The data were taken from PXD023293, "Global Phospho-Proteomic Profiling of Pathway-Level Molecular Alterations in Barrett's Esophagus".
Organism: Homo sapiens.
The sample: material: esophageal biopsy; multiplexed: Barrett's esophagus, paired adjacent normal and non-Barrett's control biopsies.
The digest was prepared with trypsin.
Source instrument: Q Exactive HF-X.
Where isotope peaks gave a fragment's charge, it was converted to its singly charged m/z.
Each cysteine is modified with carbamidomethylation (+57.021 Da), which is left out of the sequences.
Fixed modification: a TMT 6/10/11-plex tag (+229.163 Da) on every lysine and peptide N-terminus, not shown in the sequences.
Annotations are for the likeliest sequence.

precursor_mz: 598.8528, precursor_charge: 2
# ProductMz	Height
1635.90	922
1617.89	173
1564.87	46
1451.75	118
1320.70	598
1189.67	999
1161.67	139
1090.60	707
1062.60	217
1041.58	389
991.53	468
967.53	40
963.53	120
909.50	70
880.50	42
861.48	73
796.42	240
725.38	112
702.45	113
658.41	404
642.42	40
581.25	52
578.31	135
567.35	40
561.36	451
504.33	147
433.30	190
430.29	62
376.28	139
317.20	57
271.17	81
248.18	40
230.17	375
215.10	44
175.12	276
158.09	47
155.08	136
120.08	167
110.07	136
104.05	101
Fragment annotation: 175.12 -> y1, 880.50 -> y7, 317.20 -> b1, 578.31 -> b3, 725.38 -> b4, 796.42 -> b5, 909.50 -> b6, 158.09 -> y1-NH3, 271.17 -> y2-NH3, 120.08 -> Imm-F, 230.17 -> intact tag
Ranked matches:
#1 SNFFAIIR (highly likely, 90%)
Modifications: only the fixed ones | Elemental formula: C54[13C]4H90N13[15N]O13 | Monoisotopic mass: 1195.6916 Da | Error: -0.5 ppm | Matched intensity: 18% | Bonds covered: 6 of 7 | Organism: Homo sapiens